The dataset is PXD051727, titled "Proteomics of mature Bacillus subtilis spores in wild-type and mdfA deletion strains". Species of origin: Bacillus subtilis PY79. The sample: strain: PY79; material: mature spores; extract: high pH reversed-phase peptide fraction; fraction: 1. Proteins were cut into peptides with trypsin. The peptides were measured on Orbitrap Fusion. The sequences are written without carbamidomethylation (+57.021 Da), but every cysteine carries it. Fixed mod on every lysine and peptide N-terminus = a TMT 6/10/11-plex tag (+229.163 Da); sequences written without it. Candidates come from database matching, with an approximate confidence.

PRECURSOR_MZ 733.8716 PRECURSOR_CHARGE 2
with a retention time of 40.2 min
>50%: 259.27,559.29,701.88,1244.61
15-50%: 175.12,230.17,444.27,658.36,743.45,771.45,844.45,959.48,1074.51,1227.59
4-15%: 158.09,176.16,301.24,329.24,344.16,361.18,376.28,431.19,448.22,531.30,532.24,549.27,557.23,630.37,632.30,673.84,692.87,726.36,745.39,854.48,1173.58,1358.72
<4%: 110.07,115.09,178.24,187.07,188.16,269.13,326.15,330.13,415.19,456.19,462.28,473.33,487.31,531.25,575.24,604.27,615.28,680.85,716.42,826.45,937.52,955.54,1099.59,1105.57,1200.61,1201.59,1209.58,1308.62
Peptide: VDDVIM(ox)TSGER
ID confidence: confident, 99%
Next best: none in contention
Mods: oxidation on M6
Formula: C57[13C]4H104N15[15N]O23S
Intensity explained: 64%
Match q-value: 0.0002
From protein: Acetyl-coenzyme A synthetase (acsA, P39062)
Matched peaks: 158.09 (y1-NH3) | 175.12 (y1) | 230.17 (tag ion) | 301.24 (a1) | 329.24 (b1) | 330.13 (DDV internal) | 344.16 (y3-NH3) | 361.18 (y3) | 431.19 (y4-NH3) | 444.27 (b2) | 448.22 (y4) | 531.25 (y5-H2O) | 531.30 (a3) | 532.24 (y5-NH3) | 549.27 (y5) | 559.29 (b3) | 630.37 (a4) | 632.30 (y6-CH4SO) | 658.36 (b4) | 701.88 (precursor-CH4SO++) | 743.45 (a5) | 745.39 (y7-CH4SO) | 771.45 (b5) | 844.45 (y8-CH4SO) | 854.48 (b6-CH4SO) | 955.54 (b7-CH4SO) | 959.48 (y9-CH4SO) | 1074.51 (y10-CH4SO) | 1099.59 (b9-CH4SO)